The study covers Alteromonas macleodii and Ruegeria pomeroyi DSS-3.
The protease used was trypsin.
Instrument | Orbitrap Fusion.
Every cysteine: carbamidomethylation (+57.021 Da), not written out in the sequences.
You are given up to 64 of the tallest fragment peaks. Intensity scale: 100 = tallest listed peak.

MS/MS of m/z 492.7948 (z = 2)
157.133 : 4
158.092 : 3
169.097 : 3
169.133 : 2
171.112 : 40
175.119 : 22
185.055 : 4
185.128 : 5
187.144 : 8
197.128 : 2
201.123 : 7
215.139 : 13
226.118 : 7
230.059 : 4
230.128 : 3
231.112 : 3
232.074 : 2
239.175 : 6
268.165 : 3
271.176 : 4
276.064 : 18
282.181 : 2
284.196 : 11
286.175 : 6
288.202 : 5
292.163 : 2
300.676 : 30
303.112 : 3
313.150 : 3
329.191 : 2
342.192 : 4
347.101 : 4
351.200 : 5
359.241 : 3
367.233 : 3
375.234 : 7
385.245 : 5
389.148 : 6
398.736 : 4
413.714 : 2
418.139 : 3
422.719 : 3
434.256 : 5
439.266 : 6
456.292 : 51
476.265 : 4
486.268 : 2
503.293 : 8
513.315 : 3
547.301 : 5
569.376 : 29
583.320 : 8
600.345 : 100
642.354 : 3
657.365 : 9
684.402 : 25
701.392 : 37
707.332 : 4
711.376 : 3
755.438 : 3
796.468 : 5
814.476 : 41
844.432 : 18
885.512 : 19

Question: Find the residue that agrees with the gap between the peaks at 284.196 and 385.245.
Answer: The gap comes to 101.049. The residue that fits is threonine (T), residue mass 101.048.

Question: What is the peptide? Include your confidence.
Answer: VALTPQSLR - 99%

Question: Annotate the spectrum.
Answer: 157.13 -> int AL-CO; 158.09 -> y1-NH3; 171.11 -> b2; 175.12 -> y1; 185.13 -> int AL; 187.14 -> int LT-CO; 197.13 -> int LT-H2O; 201.12 -> int SL; 215.14 -> int LT; 226.12 -> int PQ; 268.17 -> int ALT-H2O; 271.18 -> y2-NH3; 284.20 -> b3; 286.18 -> int ALT; 288.20 -> y2; 292.16 -> y5-NH3^2; 300.68 -> y5^2; 313.15 -> int PQS; 342.19 -> y6-H2O^2; 351.20 -> y6^2; 367.23 -> b4-H2O; 375.23 -> y3; 385.25 -> b4; 398.74 -> y7-H2O^2; 434.26 -> y8-H2O^2; 486.27 -> y4-NH3; 503.29 -> y4; 583.32 -> y5-NH3; 600.35 -> y5; 701.39 -> y6; 796.47 -> y7-H2O; 814.48 -> y7; 885.51 -> y8
Further peaks fit a co-eluting peptide: AACDLPALR [z=2] - 303.11 -> b3; 359.24 -> y3; 418.14 -> b4; 456.29 -> y4; 569.38 -> y5; 684.40 -> y6; 844.43 -> y7